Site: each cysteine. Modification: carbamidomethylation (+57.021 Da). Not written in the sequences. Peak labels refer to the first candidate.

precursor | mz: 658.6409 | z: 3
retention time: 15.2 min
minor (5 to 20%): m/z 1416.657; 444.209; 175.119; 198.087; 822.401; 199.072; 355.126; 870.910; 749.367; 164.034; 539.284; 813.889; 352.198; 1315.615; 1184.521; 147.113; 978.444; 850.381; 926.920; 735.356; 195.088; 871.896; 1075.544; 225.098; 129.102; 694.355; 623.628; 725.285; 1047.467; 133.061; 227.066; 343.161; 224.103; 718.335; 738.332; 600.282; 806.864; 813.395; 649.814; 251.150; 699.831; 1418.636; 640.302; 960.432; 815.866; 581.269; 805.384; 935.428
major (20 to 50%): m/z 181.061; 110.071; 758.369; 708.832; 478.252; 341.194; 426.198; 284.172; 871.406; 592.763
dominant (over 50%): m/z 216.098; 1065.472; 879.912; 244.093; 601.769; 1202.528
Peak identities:
m/z 147.113: y1 +K
m/z 284.172: y2 +H
m/z 341.194: y3 +G
m/z 478.252: y4 +H
m/z 735.356: y6 +QE
m/z 850.381: y7 +D
m/z 978.444: y8 +Q
m/z 1065.472: y9 +S
m/z 1202.528: y10 +H
m/z 601.769: y10++
m/z 1315.615: y11 +I
m/z 1416.657: y12 +T
m/z 708.832: y12++
m/z 758.369: y13++ +V
m/z 822.401: y14++ +Q
m/z 879.912: y15++ +N(deam)
m/z 216.098: b2 +SQ
m/z 129.102: y1-H2O
m/z 960.432: y8-H2O
m/z 1047.467: y9-H2O
m/z 1184.521: y10-H2O
m/z 592.763: y10-H2O++
m/z 699.831: y12-H2O++
m/z 749.367: y13-H2O++
m/z 813.395: y14-H2O++
m/z 813.889: y14-NH3++
m/z 870.910: y15-H2O++
m/z 871.406: y15-NH3++
m/z 935.428: y16-NH3++
m/z 198.087: b2-H2O
m/z 199.072: b2-NH3
m/z 195.088: int. HG
m/z 225.098: int. HS
m/z 244.093: int. QN(deam)
m/z 251.150: int. IH
m/z 343.161: int. N(deam)QV
m/z 352.198: int. TIH
m/z 444.209: int. N(deam)QVT
m/z 110.071: immonium H
Call: SQN(deam)QVTIHSQDQEHGHK, 0.95; else SQNQ(deam)VTIHSQDQEHGHK, 0.05
The site of the modification is ambiguous.
Calculated mass: 1972.8987 Da
Source protein: Semenogelin-2 (SEMG2, Q02383)
Position in protein: 326-342
Observed mass: 1972.901 Da

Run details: Origin (species): Homo sapiens. Sample details: clinical group: histologically normal; time: adult; material: prostate; extract: SDS-PAGE gel protein fractionation; method: gel fractionation, LTQ Orbitrap Elite; fraction: 14. Protease: trypsin. For these spectra the fragmentation method was HCD.